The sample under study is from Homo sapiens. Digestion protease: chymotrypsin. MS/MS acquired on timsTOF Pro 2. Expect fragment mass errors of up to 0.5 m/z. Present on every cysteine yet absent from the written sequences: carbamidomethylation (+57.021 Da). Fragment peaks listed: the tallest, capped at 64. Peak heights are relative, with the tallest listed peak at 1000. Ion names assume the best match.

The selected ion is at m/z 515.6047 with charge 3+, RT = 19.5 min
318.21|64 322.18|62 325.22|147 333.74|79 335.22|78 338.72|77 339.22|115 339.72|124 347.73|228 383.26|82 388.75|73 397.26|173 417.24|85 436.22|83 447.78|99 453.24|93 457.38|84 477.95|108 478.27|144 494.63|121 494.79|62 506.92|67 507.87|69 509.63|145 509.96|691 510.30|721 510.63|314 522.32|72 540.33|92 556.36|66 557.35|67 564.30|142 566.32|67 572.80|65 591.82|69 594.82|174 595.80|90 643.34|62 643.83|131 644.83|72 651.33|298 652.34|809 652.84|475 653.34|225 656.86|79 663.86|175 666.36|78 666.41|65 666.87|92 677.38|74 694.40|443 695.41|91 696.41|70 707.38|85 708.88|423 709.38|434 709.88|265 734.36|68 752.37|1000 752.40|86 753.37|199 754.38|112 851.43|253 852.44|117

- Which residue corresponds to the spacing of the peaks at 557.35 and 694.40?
  The step is 137.05; histidine (H) has residue mass 137.06 and matches it.

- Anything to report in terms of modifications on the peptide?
  No modification to report.

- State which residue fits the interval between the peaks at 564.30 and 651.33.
  For a gap of 87.03, the match is serine (S), with residue mass 87.03.

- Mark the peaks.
  436.22 (y4), 564.30 (y5), 651.33 (y6), 752.37 (y7), 851.43 (y8), 494.79 (y9^2), 594.82 (y11^2), 652.34 (y12^2), 708.88 (y13^2), 557.35 (b5), 694.40 (b6), 347.73 (b6^2), 447.78 (b8^2), 663.86 (b12^2), 707.38 (b13^2), 734.36 (y7-H2O), 339.22 (b3-H2O), 453.24 (b4-NH3), 540.33 (b5-NH3), 677.38 (b6-NH3), 666.41 (a6), 509.96 (precursor-H2O^3), 695.41 (b6 13C), 852.44 (y8 13C)

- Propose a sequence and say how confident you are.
  KIDLSHVTSKCGSL
Estimated probability: 99%

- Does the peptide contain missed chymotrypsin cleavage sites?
  1, on the C-terminal side of L4.